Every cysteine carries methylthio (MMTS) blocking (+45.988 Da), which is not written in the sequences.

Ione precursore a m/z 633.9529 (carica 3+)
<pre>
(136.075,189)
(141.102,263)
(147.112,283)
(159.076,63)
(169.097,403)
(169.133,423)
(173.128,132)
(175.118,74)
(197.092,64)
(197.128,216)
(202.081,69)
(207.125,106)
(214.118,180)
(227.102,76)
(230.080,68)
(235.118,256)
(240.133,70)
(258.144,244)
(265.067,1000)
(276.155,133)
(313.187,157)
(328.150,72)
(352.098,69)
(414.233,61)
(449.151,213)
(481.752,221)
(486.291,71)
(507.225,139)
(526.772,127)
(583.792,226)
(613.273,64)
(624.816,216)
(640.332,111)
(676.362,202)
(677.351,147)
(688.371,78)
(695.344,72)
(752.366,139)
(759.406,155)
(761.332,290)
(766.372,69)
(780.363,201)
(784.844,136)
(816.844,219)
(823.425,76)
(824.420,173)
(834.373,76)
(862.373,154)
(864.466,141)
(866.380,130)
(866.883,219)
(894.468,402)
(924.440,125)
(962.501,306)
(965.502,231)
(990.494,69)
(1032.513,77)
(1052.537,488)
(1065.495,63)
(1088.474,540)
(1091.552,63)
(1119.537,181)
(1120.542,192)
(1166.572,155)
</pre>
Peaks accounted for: 265.067 [y2], 1088.474 [y10], 169.097 [b2], 761.332 [y7], 141.102 [a2], 816.844 [y14 2+], 866.883 [y15 2+ isotope], 449.151 [y4], 136.075 [immonium Y], 313.187 [int(PSK)], 862.373 [y8], 507.225 [int(PVYM[+15.9949])], 784.844 [y14-CH4SO 2+], 866.380 [y15 2+], 640.332 [int(PETPSK)], 328.150 [int(PET)], 766.372 [b14-NH3 2+], 352.098 [y3], 613.273 [y11 2+], 414.233 [int(TPSK)]
Best hit: APVYM[+15.9949]PHPETPSKPSPC (95%)
Modifications: oxidation on M5
Elemental formula: C83H126N20O25S3
Monoisotopic mass: 1898.8365 Da
Precursor mass error: +0.2 ppm
Intensity explained: 39%
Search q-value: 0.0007
From protein: Calmodulin-regulated spectrin-associated protein 3 (CAMSAP3, Q9P1Y5)
Position in protein: 516-532
Organism: Homo sapiens
Order taken from the database: A1-P2, Y4-P6, P8-E9, P11-K13, P16-C17

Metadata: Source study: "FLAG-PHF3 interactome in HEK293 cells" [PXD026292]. The sample analysed here came from Homo sapiens. The sample: strain: HEK293T; material: cells (anti-FLAG immunoprecipitate); treatment: empty vector control; time: 48 h after transfection; extract: glycine eluate, trypsin digest. Proteins were digested with trypsin. The instrument in this experiment was Q Exactive; ions were fragmented by HCD.